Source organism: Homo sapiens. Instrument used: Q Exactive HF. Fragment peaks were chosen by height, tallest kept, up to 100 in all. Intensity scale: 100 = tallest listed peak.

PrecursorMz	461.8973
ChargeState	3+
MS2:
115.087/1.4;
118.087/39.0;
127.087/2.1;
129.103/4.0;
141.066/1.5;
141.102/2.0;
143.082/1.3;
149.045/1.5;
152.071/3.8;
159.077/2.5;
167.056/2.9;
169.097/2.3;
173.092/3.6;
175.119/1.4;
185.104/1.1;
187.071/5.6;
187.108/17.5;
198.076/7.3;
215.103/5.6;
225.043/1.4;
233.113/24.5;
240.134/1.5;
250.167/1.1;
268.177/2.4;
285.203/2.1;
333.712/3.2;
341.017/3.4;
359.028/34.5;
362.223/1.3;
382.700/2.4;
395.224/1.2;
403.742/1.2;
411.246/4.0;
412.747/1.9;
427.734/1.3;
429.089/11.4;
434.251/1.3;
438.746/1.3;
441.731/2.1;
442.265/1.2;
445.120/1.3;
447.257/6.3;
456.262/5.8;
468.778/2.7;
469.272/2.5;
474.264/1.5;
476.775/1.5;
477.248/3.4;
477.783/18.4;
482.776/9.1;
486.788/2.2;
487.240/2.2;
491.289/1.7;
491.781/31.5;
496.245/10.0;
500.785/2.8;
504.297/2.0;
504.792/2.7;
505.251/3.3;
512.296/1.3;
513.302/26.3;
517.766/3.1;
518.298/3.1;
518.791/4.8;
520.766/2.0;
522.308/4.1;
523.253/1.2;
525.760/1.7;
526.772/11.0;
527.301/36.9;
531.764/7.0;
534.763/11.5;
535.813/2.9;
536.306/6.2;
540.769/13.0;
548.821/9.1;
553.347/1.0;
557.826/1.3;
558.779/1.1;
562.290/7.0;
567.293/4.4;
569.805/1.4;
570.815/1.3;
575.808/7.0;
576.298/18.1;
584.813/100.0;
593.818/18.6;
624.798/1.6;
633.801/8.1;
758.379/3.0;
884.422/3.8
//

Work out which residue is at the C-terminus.
Valine, written V.

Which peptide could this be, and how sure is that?
KRGS[Phospho]VRGTSAADV
Estimated confidence: 95%
Close rivals: n/a

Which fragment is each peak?
115.087 [internal-AA-CO] | 118.087 [y1] | 141.066 [internal-GT-H2O] | 143.082 [internal-AA] | 159.077 [internal-GT] | 187.071 [internal-AD] | 215.103 [y2-H2O] | 233.113 [y2] | 268.177 [b2-NH3] | 285.203 [b2] | 333.712 [b6-H3PO4(2+)] | 362.223 [b7-H3PO4(2+)] | 382.700 [b6(2+)] | 411.246 [b4-H3PO4] | 412.747 [b8-H3PO4(2+)] | 456.262 [b9-H3PO4(2+)] | 491.781 [b10-H3PO4(2+)] | 496.245 [b9-H2O(2+)] | 505.251 [b9(2+)] | 527.301 [b11-H3PO4(2+)] | 531.764 [b10-H2O(2+)] | 540.769 [b10(2+)] | 584.813 [b12-H3PO4(2+)] | 624.798 [b12-H2O(2+)] | 633.801 [b12(2+)] | 758.379 [y8-H2O]

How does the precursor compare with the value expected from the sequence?
With a calculated m/z of 461.8962, the error comes to +2.4 ppm.

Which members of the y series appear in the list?
y1 and y2.

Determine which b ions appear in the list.
b2, b6, b9, b10 and b12.

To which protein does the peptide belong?
Phosphatidylinositol transfer protein beta isoform (PITPNB, P48739), residues 259 to 271.